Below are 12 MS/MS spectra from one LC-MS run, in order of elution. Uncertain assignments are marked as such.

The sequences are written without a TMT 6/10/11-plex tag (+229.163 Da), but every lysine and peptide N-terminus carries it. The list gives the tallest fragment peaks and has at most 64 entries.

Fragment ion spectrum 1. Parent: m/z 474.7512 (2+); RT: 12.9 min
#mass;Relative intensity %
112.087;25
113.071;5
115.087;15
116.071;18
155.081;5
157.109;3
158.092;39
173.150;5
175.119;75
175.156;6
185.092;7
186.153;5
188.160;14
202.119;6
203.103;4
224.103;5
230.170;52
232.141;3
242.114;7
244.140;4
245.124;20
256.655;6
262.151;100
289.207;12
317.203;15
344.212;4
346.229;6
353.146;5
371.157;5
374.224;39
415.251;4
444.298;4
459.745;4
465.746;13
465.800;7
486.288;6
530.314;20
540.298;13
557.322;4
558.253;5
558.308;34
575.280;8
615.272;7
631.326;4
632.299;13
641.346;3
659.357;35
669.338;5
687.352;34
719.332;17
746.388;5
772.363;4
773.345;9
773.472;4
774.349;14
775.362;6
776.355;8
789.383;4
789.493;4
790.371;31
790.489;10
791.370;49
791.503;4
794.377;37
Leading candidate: SGSPESR, probability 0.35 or SGPSESR, probability 0.20
Peak assignments under the best match: 112.087 is imm. R-NH3; 157.109 is y1-H2O; 158.092 is y1-NH3; 175.119 is y1; 185.092 is int SP; 224.103 is int GSP-H2O; 230.170 is whole tag; 242.114 is int GSP; 244.140 is y2-H2O; 245.124 is y2-NH3; 262.151 is y2; 289.207 is a1; 317.203 is b1; 346.229 is a2; 371.157 is int GSPE; 374.224 is b2; 465.746 is prec-H2O 2+; 530.314 is a4; 540.298 is b4-H2O; 558.253 is y5-NH3; 558.308 is b4; 575.280 is y5; 615.272 is y6-NH3; 632.299 is y6; 659.357 is a5; 669.338 is b5-H2O; 687.352 is b5

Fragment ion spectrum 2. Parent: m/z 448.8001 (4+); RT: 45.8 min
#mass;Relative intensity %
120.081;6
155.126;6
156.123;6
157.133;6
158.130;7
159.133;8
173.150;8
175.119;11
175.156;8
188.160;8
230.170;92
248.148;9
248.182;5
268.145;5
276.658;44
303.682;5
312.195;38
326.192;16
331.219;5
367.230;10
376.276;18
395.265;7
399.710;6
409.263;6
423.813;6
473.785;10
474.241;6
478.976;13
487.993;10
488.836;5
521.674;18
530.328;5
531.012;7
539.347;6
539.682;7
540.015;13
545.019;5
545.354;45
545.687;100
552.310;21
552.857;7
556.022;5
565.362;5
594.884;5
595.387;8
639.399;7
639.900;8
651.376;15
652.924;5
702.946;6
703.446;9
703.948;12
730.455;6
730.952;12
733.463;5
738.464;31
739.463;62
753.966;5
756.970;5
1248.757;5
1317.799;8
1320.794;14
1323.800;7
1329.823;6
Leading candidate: TKEELKK, probability 0.85
Peak assignments: 230.170 is whole tag; 331.219 is b1; 376.276 is y1; 409.263 is b3 2+; 423.813 is y3 2+; 473.785 is b4 2+; 487.993 is y6 3+; 530.328 is b5 2+; 552.857 is y5 2+

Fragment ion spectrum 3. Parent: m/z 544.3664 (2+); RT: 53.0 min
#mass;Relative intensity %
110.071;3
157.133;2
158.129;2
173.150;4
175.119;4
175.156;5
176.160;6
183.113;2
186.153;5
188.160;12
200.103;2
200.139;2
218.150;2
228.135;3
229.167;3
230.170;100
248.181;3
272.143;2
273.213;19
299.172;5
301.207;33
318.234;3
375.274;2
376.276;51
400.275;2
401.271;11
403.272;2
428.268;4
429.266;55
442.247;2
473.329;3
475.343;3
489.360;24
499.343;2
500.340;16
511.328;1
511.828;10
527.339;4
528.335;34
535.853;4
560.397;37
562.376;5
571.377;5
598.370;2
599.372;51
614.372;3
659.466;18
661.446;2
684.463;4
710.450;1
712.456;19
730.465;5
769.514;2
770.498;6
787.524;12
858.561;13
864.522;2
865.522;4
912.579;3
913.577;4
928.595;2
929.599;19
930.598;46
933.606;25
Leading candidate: no reliable match

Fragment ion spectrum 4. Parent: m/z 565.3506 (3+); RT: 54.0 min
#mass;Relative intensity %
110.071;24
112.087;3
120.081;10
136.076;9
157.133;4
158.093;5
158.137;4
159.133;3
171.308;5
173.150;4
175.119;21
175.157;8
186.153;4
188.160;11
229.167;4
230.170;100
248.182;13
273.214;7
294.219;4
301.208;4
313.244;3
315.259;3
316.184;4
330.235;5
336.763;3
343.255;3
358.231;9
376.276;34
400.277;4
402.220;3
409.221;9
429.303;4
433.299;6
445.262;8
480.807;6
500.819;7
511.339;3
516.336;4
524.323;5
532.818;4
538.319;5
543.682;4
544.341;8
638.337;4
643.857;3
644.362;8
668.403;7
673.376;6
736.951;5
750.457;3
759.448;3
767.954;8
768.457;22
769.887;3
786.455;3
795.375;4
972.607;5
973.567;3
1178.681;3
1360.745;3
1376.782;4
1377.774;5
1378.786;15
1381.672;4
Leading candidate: none found

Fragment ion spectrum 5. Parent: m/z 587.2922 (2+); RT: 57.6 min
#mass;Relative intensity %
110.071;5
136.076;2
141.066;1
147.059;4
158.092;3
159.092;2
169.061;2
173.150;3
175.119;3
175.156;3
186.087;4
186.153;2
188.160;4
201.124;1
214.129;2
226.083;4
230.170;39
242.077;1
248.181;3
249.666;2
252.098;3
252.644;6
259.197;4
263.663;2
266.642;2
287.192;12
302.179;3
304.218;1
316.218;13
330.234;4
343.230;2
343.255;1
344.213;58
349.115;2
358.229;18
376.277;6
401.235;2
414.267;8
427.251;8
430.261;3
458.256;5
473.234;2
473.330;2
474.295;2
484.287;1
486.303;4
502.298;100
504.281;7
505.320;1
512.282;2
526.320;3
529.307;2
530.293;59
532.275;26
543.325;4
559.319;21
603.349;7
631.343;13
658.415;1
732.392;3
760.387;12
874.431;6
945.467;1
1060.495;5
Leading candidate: unknown

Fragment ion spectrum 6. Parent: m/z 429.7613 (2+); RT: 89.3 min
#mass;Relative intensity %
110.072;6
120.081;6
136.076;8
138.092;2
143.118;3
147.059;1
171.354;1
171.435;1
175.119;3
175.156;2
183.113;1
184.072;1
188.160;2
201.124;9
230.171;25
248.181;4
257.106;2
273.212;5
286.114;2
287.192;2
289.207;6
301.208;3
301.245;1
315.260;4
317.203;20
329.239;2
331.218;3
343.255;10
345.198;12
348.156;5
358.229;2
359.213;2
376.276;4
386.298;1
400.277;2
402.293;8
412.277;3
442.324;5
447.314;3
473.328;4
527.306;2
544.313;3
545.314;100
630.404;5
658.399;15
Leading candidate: unassigned

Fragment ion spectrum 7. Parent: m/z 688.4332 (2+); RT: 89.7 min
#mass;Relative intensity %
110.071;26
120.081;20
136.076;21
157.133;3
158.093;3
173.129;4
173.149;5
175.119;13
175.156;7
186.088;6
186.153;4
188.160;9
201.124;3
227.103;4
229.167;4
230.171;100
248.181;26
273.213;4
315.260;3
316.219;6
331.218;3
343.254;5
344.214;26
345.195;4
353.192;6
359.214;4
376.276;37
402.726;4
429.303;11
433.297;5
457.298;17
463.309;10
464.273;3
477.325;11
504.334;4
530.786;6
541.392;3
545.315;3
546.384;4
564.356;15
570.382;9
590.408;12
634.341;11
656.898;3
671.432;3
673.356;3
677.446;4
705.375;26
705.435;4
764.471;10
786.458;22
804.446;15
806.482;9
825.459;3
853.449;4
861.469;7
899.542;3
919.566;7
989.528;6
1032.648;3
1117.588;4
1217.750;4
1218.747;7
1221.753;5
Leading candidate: LSIQDITK, probability 0.70
Peak assignments: 230.171 is whole tag; 315.260 is a1; 343.254 is b1; 344.214 is y4-H2O 2+; 376.276 is y1; 477.325 is y2; 590.408 is y3; 671.432 is b4; 705.435 is y4; 786.458 is b5; 899.542 is b6
Likely interfering peptide: FQEAVGQAGAISITSK (3+, m/z 689.06): 463.309 is y2; 564.356 is y3; 634.341 is b3; 677.446 is y4; 705.375 is b4; 764.471 is y5; 804.446 is b5; 861.469 is b6; 989.528 is b7; 1117.588 is b9

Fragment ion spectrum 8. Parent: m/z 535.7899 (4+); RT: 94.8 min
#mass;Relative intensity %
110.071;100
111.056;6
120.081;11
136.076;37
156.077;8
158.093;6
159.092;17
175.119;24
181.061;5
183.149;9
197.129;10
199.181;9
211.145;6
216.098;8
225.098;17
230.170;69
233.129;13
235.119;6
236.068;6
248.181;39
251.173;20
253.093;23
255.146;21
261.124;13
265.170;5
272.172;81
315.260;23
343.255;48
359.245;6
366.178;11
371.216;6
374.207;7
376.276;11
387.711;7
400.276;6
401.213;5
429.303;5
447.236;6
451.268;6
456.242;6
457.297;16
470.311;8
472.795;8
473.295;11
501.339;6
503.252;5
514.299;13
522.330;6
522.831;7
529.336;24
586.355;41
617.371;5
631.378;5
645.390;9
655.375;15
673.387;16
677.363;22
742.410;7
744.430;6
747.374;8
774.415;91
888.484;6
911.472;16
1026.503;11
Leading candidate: no reliable match

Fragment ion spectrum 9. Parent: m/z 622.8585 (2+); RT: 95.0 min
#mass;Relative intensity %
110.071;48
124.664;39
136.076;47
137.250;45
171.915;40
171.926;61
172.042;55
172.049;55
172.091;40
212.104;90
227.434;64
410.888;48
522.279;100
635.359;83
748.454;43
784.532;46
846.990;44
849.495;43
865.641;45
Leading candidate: none found

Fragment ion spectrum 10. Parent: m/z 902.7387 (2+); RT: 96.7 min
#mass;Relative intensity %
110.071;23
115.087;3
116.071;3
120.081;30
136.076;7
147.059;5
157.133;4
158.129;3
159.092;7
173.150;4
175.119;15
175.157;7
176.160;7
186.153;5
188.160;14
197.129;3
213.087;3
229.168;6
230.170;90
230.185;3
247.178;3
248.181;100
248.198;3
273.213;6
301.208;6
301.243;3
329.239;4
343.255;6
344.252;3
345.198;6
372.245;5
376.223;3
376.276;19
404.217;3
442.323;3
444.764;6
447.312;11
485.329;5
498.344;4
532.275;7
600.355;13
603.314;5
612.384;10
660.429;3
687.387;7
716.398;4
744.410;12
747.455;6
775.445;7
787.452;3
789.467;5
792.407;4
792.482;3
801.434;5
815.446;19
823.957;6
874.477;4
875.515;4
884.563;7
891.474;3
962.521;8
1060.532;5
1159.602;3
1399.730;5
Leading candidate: not identified

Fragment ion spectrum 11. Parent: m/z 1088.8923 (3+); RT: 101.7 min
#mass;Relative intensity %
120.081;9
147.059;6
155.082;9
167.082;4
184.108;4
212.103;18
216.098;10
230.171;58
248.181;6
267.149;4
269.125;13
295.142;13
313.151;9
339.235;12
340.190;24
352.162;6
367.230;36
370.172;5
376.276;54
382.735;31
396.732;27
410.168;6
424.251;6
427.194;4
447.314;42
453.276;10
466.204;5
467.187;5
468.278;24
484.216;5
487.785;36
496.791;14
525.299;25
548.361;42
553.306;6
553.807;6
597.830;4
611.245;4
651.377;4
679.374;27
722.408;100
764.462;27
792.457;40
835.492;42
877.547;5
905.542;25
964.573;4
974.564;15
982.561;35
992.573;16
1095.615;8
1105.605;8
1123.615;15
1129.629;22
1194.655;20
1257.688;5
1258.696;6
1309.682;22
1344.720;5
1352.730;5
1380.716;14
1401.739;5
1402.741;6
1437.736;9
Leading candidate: no confident match

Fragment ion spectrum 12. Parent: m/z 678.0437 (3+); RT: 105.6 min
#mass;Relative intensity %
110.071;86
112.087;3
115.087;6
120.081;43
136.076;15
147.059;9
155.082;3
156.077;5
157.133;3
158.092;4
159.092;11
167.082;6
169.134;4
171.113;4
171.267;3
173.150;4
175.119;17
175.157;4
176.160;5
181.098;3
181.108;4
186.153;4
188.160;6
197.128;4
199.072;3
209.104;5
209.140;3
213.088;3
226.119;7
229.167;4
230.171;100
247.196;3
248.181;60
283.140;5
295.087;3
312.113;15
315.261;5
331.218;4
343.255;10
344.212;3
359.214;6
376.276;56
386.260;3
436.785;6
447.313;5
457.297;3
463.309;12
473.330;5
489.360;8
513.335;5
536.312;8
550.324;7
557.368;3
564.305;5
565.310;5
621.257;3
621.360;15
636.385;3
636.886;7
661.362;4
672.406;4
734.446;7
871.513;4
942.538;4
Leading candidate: none found

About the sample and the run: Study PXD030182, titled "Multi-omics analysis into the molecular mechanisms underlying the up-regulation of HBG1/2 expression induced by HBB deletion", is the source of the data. Sample: Homo sapiens. Sample conditions: strain: HUDEP2; material: cells; mixed conditions: wild type and HBB knockout. The protease used was trypsin. Instrument: LTQ Orbitrap (fragmentation by HCD).